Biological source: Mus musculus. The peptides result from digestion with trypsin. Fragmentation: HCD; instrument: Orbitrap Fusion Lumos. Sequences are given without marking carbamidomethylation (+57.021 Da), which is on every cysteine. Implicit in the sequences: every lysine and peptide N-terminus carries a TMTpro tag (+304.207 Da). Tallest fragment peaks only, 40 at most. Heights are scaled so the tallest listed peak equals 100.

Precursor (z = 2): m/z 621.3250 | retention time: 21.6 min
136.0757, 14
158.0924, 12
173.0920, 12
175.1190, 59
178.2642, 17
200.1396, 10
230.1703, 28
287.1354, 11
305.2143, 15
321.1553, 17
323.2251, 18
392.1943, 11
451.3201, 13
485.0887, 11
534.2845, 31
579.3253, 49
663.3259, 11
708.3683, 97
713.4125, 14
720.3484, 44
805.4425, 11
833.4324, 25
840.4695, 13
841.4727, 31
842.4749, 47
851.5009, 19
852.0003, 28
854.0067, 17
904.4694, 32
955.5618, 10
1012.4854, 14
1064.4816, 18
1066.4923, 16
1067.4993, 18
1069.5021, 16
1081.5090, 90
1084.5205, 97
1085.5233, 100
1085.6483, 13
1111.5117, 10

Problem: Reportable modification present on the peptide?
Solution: No, none.

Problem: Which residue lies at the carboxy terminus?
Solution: Arginine, i.e. R.

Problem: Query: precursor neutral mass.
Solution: The m/z less the proton mass (1.00728), all multiplied by 2, is 1240.635 Da.

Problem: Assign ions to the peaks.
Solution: 708.3683 y6; 175.1190 y1; 579.3253 y5; 720.3484 b4; 904.4694 b6; 534.2845 b2; 833.4324 b5; 321.1553 y2-NH3; 305.2143 cleaved tag; 136.0757 Imm-Y; 158.0924 y1-NH3; 805.4425 a5; 663.3259 b3; 392.1943 y3-NH3

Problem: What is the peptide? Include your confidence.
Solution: NDEGIAYR (confidence 0.99)

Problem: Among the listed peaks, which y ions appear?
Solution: y1, y5 and y6.

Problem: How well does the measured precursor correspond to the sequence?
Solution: Theory gives m/z 621.3259; the error is then -1.5 ppm.

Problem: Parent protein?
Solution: Peroxiredoxin-2 (Prdx2, Q61171), residues 120 to 127.

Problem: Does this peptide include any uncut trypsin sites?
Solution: No.